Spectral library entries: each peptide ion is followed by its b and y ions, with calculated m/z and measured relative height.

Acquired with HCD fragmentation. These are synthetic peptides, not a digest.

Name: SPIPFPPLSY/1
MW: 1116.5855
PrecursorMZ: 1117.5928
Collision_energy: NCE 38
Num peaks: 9
182.0812 10 y1
185.0921 80 b2
269.1132 60 y2
298.1761 140 b3
382.1973 20 y3
395.2289 180 b4
479.2500 200 y4
542.2973 20 b5
576.3028 999 y5

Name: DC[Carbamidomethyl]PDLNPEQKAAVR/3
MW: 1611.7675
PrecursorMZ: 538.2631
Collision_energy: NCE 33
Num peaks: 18
175.1190 100 y1
274.1874 20 y2
276.0649 320 b2
336.7112 10 y6++
345.2245 60 y3
416.2616 150 y4
449.7589 400 y8++
506.7803 180 y9++
544.3566 100 y5
563.3224 250 y10++
620.8359 200 y11++
669.3622 999 y12++
672.4152 130 y6
801.4577 60 y7
898.5105 719 y8
1012.5534 130 y9
1125.6375 40 y10
1240.6644 30 y11

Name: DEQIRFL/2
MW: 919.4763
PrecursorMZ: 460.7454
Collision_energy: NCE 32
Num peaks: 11
132.1019 140 y1
245.0768 280 b2
279.1703 100 y2
321.6639 10 b5++
373.1354 110 b3
435.2714 569 y3
548.3555 699 y4
642.3206 130 b5
676.4141 999 y5
789.3890 30 b6
805.4567 20 y6